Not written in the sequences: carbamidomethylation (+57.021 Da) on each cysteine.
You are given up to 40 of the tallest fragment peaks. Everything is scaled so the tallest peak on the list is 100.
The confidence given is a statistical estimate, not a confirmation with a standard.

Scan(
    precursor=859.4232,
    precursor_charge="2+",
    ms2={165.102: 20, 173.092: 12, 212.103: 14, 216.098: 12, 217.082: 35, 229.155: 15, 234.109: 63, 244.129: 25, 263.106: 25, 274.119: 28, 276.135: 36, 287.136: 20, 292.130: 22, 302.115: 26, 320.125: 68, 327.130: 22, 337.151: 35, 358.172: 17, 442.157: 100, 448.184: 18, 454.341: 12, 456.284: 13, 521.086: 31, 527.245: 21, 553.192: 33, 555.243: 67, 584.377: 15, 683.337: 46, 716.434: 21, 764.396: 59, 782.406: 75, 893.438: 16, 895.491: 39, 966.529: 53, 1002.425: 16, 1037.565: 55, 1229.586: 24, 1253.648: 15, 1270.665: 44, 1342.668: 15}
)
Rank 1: DGFQPNDDIKVIAATN (prob. 0.90)
PTMs: none | Chemical formula: C74H116N20O27 | Precursor mass error: -0.0 ppm | Bonds covered: 6 of 15 | Taxon: Caenorhabditis elegans | Order not fixed by the main ion series: D1-F3, P5-I9, K10-V11, T15-N16
Annotation:
* 216.098 = y2-H2O
* 217.082 = y2-NH3
* 234.109 = y2
* 244.129 = internal AAT
* 287.136 = y3-H2O
* 292.130 = a3
* 302.115 = b3-H2O
* 320.125 = b3
* 327.130 = internal PND
* 358.172 = y4-H2O
* 442.157 = internal PNDD
* 448.184 = b4
* 454.341 = internal IKVI
* 456.284 = internal DIKV
* 555.243 = internal PNDDI
* 683.337 = internal PNDDIK
* 716.434 = y7
* 764.396 = y14-H2O^2+
* 1002.425 = b9
* 1229.586 = b11
* 1253.648 = y12-NH3
* 1270.665 = y12
* 1342.668 = b12

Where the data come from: The sample was obtained from Caenorhabditis elegans. Sample details: strain: syp-4::ha(ie29); gfp::cosa-1(meIs8); genotype: HA-tagged SYP-4, GFP-tagged COSA-1; material: meiotic nuclei from germline; time: young adult (48 hours after L1); medium: peptone-enriched nematode growth medium with E. coli OP50; treatment: bait: anti-HA antibody (SYP-4::HA); extract: anti-HA immunoprecipitation, in-gel digestion. The peptides result from digestion with chymotrypsin.